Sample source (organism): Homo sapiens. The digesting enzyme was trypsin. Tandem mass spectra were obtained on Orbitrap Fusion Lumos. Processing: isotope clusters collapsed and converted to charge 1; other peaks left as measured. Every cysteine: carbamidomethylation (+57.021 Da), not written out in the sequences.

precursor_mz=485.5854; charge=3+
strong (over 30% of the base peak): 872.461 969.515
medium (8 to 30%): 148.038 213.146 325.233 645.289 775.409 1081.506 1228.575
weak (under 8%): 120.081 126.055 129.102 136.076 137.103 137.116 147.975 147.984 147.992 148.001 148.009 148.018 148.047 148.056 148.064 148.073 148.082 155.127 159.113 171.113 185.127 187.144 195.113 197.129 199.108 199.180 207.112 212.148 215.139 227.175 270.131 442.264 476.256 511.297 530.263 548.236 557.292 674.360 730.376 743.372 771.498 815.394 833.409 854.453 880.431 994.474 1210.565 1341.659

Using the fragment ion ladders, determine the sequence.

The precursor m/z of 485.5854 at charge 3+ translates to a neutral mass of 1453.734 Da.

We read the y series from the C-terminus, starting from water plus a proton (19.018):
y1 185.127: +166.109 = R(+10.01)
y? 442.264: +257.137 = a gap, perhaps E + K, or R + T
y? 557.292: +115.028 = D
y? 743.372: +186.080 = W
y? 880.431: +137.059 = H
y? 994.474: +114.043 = a mass that would fit N, or G + G
y? 1081.506: +87.032 = S
y? 1228.575: +147.069 = F
y? 1341.659: +113.084 = L/I
Step from the final y ion to the whole peptide (MH+): 113.08 = L/I

Partial sequence: LLFS<gap 114.043>HWD<gap 257.137>R[+10.0083]. Mass does not tell L from I, so L stands for either.

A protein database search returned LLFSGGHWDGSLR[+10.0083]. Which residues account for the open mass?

GG accounts for the 114.043 gap (calc. 114.043).
GSL accounts for the 257.137 gap (calc. 257.138).
Total: 1453.734 Da calculated, 1453.734 Da from the precursor.

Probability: 0.99
Annotated peaks: 120.081 imm(F) | 185.127 y1 | 199.180 a2 | 227.175 b2 | 442.264 y4 | 557.292 y5 | 743.372 y6 | 880.431 y7 | 994.474 y9 | 1081.506 y10 | 1210.565 y11-18 | 1228.575 y11 | 1341.659 y12